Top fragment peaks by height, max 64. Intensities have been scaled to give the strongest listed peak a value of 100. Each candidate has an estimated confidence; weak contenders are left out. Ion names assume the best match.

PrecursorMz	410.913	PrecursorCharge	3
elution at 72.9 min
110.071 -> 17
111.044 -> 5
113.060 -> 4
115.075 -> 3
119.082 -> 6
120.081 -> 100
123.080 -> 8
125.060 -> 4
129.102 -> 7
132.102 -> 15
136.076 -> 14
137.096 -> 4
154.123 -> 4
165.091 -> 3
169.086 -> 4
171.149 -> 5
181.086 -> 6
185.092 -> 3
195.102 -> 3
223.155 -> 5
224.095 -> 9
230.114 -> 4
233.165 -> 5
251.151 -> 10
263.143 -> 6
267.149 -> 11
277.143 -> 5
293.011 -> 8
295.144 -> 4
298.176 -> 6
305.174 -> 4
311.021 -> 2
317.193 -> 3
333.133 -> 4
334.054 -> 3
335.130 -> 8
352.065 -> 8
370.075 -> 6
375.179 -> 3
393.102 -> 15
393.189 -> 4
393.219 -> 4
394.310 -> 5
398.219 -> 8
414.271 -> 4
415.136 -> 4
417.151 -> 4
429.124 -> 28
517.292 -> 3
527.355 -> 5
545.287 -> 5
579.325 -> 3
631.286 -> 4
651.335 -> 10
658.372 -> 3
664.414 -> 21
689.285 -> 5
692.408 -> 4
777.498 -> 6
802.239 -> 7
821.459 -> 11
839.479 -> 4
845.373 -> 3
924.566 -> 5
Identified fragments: Imm-F at 120.081, Imm-H at 110.071, y1 at 132.102, a2 at 267.149, int. FLH at 398.219, b4 at 545.287, b2 at 295.144, b5 at 658.372, a4 at 517.292
Top candidate: FFLHIKEALL
P(correct): 90%
Lower-ranked matches: -
PTMs: none | Formula: C62H95N13O13 | Calculated monoisotopic mass: 1229.7172 Da | Bond coverage: 4 of 9 | Source protein: E3 ubiquitin-protein ligase MYLIP (MYLIP, Q8WY64) | Protein positions: 96-105 | Measured neutral mass: 1229.717 Da | Residues whose order the peaks leave open: L3-H4, K6-L9

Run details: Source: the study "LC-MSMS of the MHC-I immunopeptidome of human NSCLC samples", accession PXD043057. The origin of the sample is Homo sapiens. Recorded for this sample: material: lung tumor tissue; clinical group: non-small cell lung carcinoma; extract: MHC class I immunoprecipitation (W6/32), eluted peptides. Keep in mind that nobody digested this sample with a protease before measuring it. Data acquired on orbitrap.